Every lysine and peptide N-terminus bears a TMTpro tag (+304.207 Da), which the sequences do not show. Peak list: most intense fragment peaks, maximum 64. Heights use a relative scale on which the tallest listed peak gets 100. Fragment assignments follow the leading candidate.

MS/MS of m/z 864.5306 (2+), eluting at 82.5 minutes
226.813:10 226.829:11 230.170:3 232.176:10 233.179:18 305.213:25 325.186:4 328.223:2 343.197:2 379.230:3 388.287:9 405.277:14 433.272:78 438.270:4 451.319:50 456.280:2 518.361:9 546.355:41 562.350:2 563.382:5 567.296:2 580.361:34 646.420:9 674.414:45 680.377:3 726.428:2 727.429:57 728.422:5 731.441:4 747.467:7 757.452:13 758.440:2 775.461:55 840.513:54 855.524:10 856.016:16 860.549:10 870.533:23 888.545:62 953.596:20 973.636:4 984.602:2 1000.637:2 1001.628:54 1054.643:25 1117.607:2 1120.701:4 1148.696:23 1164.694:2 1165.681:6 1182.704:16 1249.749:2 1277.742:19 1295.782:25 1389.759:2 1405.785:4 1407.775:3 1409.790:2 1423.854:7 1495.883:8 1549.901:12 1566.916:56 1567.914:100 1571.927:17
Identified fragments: 451.319 y1, 580.361 y2, 727.429 y3, 840.513 y4, 953.596 y5, 1054.643 y6, 1182.704 y7, 1295.782 y8, 433.272 b1, 546.355 b2, 674.414 b3, 775.461 b4, 888.545 b5, 1001.628 b6, 1148.696 b7, 1277.742 b8, 562.350 y2-H2O, 1164.694 y7-H2O, 1165.681 y7-NH3, 757.452 b4-H2O, 758.440 b4-NH3, 870.533 b5-H2O, 984.602 b6-NH3, 405.277 a1, 518.361 a2, 646.420 a3, 747.467 a4, 860.549 a5, 973.636 a6, 1120.701 a7, 1249.749 a8, 855.524 precursor-H2O++, 856.016 precursor-NH3++, 325.186 internal-LQT-H2O, 328.223 internal-TIL, 343.197 internal-LQT, 456.280 internal-LQTI, 305.213 whole tag
Interpretation: QLQTILFEK [0.99]
Error: -0.7 ppm | Explained intensity: 73% | Cleavages seen: 8 of 8 | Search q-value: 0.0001 | Order not fixed by the main ion series: none

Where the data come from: The digest was prepared with trypsin. Analysis was carried out on Orbitrap Fusion Lumos.